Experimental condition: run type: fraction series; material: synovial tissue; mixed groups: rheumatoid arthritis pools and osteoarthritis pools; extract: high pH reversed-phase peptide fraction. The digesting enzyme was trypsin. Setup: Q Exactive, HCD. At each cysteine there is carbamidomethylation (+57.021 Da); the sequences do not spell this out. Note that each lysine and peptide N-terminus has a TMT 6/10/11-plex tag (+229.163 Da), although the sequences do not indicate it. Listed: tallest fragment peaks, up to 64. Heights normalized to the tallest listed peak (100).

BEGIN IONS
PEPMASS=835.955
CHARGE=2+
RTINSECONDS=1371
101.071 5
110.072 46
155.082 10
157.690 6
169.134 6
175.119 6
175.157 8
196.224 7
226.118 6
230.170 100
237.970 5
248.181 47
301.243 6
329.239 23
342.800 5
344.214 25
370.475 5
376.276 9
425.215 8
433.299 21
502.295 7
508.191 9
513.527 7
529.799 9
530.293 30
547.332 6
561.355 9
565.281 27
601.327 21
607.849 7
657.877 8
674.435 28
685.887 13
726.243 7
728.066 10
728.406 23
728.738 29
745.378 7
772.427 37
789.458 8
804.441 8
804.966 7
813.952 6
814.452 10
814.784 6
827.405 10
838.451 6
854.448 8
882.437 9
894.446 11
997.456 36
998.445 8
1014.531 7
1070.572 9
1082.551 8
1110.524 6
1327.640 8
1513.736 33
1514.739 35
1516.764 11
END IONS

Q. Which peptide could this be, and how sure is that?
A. NWASGHDLQGK
P(correct): 99%
Alternatives: nothing close

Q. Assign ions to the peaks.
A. [(101.071, "immonium Q"), (110.072, "immonium H"), (230.170, "cleaved tag"), (344.214, "b1"), (376.276, "y1"), (433.299, "y2"), (502.295, "a2"), (530.293, "b2"), (561.355, "y3"), (601.327, "b3"), (674.435, "y4"), (745.378, "b5"), (772.427, "y5-NH3"), (789.458, "y5"), (854.448, "a6"), (882.437, "b6"), (997.456, "b7"), (1070.572, "y8")]